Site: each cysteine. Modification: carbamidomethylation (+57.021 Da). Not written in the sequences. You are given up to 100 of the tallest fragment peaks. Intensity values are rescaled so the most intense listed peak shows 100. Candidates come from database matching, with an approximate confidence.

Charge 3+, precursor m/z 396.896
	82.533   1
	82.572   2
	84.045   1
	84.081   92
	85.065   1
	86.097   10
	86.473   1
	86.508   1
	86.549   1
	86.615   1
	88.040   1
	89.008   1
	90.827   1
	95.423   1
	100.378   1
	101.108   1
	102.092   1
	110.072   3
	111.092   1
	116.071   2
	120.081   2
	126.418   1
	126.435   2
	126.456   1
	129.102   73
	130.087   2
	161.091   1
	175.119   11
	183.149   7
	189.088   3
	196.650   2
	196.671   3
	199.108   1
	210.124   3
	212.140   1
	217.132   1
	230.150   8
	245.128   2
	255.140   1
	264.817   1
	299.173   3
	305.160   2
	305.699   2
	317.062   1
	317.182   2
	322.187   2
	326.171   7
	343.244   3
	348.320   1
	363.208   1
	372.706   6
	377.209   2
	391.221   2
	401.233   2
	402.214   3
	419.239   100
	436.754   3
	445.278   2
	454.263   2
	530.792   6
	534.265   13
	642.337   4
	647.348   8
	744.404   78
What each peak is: 175.119: y1 +R, 322.187: y2 +F, 419.239: y3 +P, 210.124: y3++, 534.265: y4 +D, 647.348: y5 +L, 744.404: y6 +P, 372.706: y6++, 436.754: y7++ +K, 530.792: y9++ +ST, 317.182: b3 +KST, 445.278: b4 +K, 305.160: y2-NH3, 401.233: y3-H2O, 402.214: y3-NH3, 199.108: b2-NH3, 299.173: b3-H2O, 377.209: b7-NH3++, 101.108: a1, 391.221: prec-NH3+++, 161.091: ST-CO internal, 189.088: ST internal, 212.140: TK-H2O internal, 217.132: PF-CO internal, 230.150: TK internal, 245.128: PF internal, 326.171: PLD internal, 454.263: KPLD internal, 84.081: imm(K-NH3), 86.097: imm(L/I), 88.040: imm(D), 120.081: imm(F)
Possible identities:
1. KSTKPLDPFR (near certain)
PTMs: none
Monoisotopic mass: 1187.6663 Da
Cleavages seen: 8 of 9
Taxon: Sordaria macrospora

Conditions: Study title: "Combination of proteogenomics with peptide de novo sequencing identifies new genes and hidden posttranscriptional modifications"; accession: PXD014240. Derived from Sordaria macrospora. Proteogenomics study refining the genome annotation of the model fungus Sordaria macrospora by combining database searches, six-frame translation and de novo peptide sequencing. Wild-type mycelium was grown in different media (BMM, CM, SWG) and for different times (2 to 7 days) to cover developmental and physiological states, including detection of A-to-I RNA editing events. Experimental condition: strain: R19027 (wild type); genotype: wild type; genome: PRJNA391581; material: mycelium; time: 7 days; medium: BMM liquid medium; method: trypsin digestion, pH 8. Proteolysis: trypsin.